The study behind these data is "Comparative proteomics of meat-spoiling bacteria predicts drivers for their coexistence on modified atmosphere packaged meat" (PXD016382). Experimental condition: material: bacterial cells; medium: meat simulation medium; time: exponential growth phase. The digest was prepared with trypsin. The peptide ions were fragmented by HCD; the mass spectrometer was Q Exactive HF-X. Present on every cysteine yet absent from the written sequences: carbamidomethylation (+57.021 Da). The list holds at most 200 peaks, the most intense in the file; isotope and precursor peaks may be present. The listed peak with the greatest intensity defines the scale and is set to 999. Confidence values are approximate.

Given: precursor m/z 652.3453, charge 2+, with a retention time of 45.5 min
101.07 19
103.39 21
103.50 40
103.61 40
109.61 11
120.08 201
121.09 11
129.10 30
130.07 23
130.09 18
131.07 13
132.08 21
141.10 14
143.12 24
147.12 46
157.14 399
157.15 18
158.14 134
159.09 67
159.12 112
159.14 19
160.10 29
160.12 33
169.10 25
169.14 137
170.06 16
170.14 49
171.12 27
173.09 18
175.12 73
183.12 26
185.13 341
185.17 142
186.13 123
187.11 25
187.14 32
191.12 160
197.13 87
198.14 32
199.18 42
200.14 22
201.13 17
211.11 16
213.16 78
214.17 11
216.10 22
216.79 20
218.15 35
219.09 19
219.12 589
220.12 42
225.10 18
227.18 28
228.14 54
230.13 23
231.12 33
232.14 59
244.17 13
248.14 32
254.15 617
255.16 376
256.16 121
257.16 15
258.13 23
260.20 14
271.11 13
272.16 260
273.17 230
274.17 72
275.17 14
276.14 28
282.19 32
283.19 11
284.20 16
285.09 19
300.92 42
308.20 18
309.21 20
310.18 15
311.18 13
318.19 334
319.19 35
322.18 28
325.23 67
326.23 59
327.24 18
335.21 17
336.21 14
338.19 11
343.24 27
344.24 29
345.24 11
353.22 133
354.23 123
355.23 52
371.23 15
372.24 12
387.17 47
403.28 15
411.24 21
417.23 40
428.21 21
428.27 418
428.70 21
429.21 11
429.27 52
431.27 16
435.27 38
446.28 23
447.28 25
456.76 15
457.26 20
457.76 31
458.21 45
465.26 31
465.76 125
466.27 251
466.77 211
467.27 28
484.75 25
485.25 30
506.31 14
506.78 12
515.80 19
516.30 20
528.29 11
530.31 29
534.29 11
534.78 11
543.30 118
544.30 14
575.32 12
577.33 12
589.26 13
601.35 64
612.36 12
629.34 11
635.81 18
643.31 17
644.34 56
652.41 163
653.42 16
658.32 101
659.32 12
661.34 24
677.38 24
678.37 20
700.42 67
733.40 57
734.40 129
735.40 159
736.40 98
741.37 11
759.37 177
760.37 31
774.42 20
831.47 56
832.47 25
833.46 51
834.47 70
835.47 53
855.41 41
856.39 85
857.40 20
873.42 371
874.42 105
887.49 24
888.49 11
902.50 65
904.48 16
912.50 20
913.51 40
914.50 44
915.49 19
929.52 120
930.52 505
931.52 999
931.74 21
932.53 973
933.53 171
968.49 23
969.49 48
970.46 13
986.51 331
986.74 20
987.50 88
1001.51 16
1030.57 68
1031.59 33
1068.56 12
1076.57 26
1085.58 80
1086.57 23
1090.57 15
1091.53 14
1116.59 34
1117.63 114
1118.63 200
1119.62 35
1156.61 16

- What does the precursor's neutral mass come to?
  1302.676 Da, found by subtracting 1.00728 from the m/z and multiplying the difference by 2.

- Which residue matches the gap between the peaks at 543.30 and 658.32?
  Difference 115.02, in line with aspartate (D) (residue mass 115.03).

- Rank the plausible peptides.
  FAVLNTDDPVGR, very high, 99%

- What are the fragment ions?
  - y1, 175.12
- y2, 232.14
- y4, 428.27
- y5, 543.30
- y6, 658.32
- y7, 759.37
- y8, 873.42
- y9, 986.51
- y10, 1085.58
- y11, 1156.61
- b2, 219.12
- b3, 318.19
- b4, 431.27
- y4-NH3, 411.24
- y7-H2O, 741.37
- y8-H2O, 855.41
- y8-NH3, 856.39
- y8-H2O(2+), 428.21
- y8-NH3(2+), 428.70
- y9-H2O, 968.49
- y9-NH3, 969.49
- y9-H2O(2+), 484.75
- y9-NH3(2+), 485.25
- y10-H2O(2+), 534.29
- y10-NH3(2+), 534.78
- b5-NH3, 528.29
- b6-NH3, 629.34
- a2, 191.12
- a4, 403.28
- int(PVG), 254.15
- int(AVL), 284.20
- F immonium, 120.08
- F immonium iso1, 121.09
- b2 iso1, 220.12
- b3 iso1, 319.19
- y4 iso1, 429.27
- y5 iso1, 544.30
- y6 iso1, 659.32
- y7 iso1, 760.37
- y8-NH3 iso1, 857.40
- y8 iso1, 874.42
- y9 iso1, 987.50

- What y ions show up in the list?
  y1, y2, y4, y5, y6, y7, y8, y9, y10 and y11.

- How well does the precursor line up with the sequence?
  The calculated m/z is 652.3357, so the error is +14.7 ppm.

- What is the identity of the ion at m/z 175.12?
  At m/z 175.12 the ion is y1, which denotes the last residue (R), charge 1+.

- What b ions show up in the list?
  b2, b3 and b4.